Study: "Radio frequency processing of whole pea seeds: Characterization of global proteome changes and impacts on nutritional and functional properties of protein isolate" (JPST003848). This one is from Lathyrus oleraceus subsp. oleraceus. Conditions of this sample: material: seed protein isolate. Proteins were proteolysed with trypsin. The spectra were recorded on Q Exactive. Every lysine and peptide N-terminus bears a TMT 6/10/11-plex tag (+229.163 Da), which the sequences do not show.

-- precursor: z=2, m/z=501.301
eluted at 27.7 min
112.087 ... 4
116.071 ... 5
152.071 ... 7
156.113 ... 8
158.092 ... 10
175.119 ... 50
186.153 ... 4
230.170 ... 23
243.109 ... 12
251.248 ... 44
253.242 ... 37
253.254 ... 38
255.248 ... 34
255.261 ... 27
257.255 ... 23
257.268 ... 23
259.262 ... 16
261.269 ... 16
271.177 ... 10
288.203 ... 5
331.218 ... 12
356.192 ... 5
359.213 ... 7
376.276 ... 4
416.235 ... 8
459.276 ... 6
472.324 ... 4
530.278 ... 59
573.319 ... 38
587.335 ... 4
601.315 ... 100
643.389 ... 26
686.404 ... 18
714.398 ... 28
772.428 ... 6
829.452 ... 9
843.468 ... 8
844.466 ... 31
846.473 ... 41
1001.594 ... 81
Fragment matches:
175.119 y1 +R
288.203 y2 +I
472.324 y4 +AI
643.389 y6 +GN
359.213 b1 +E
416.235 b2 +G
530.278 b3 +N
601.315 b4 +A
714.398 b5 +I
158.092 y1-NH3
271.177 y2-NH3
331.218 a1
573.319 a4
686.404 a5
1001.594 parent
243.109 int GNA
356.192 int GNAI
112.087 imm(R-NH3)
230.170 intact tag
Rank 1: EGNAIIR
Assignment confidence: 99%
Not ruled out: none found
PTMs: only the fixed ones
Calculated monoisotopic mass: 1000.5868 Da
Bond coverage: 6 of 6
Order not shown by the fragments: none